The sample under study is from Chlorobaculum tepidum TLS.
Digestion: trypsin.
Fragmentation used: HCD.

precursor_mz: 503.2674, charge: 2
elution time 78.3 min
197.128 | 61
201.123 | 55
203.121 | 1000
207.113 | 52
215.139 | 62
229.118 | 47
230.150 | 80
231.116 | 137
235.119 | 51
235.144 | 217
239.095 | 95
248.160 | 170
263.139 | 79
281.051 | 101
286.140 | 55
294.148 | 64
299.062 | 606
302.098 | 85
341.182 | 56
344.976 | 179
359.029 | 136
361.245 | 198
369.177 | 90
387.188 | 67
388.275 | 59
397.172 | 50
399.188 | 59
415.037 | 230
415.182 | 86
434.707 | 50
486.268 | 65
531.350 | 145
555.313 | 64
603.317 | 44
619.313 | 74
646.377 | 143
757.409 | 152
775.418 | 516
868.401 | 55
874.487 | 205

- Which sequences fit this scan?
  MVEDGILTK, very strong, 99%

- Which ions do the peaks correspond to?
  int. LT-18 197.128; int. VE-28 201.123; a2 203.121; int. LT 215.139; int. VE 229.118; y2-18 230.150; b2 231.116; y2 248.160; int. DGI 286.140; int. EDG 302.098; y3 361.245; int. EDGI 415.182; y5 531.350; y6 646.377; y7-18 757.409; y7 775.418; y8 874.487

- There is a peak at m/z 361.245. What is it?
  Ion y3 is the peak at m/z 361.245: the last 3 residues (LTK), charge 1+.

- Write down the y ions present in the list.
  y2, y3, y5, y6, y7 and y8.

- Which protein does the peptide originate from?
  DUF3467 domain-containing protein (CT0924, Q8KDX0), residues 80 to 88.

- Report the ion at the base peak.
  At m/z 203.121: a2, corresponding to the first 2 residues (MV), charge 1+, minus CO.